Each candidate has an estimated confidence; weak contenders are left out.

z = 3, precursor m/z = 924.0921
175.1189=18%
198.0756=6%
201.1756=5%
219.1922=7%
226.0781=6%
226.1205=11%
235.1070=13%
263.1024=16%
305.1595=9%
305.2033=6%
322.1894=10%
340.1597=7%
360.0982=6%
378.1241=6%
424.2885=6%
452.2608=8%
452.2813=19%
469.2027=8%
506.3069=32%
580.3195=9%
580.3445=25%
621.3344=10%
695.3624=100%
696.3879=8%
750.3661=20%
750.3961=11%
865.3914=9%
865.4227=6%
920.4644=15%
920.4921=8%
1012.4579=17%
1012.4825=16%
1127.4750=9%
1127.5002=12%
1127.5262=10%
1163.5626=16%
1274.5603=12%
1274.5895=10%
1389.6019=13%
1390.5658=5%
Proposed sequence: (+304.21)-FQDPQNEAFDFDFDEDAIFR (confidence 0.99)
Chemical formula: C119[13C]7H172N29[15N]O41 | Monoisotopic mass: 2769.2501 Da | Error: +1.6 ppm | Intensity explained: 74% | Cleavages seen: 15 of 19 | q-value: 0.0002 | Organism: Arachis hypogaea
Explained peaks:
- 175.1189: y1
- 322.1894: y2
- 506.3069: y4
- 621.3344: y5
- 750.3661: y6
- 865.3914: y7
- 1012.4825: y8
- 1127.5002: y9
- 1274.5603: y10
- 1389.6019: y11
- 452.2813: b1
- 580.3445: b2
- 695.3624: b3
- 920.4644: b5
- 1163.5626: b7
- 305.1595: y2-NH3
- 424.2885: a1
- 226.1205: internal PQ
- 235.1070: internal FD-CO
- 263.1024: internal FD
- 340.1597: internal PQN
- 469.2027: internal QDPQ

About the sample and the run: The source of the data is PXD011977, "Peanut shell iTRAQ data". The sample is from Arachis hypogaea. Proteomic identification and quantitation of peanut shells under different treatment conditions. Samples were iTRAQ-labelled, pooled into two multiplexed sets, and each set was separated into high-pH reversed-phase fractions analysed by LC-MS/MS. Sample conditions: run type: fraction series; material: shell; extract: high-pH reversed-phase peptide fraction; itraq channels: mixed treatment conditions. Proteolysis: trypsin. The data come from TripleTOF 5600.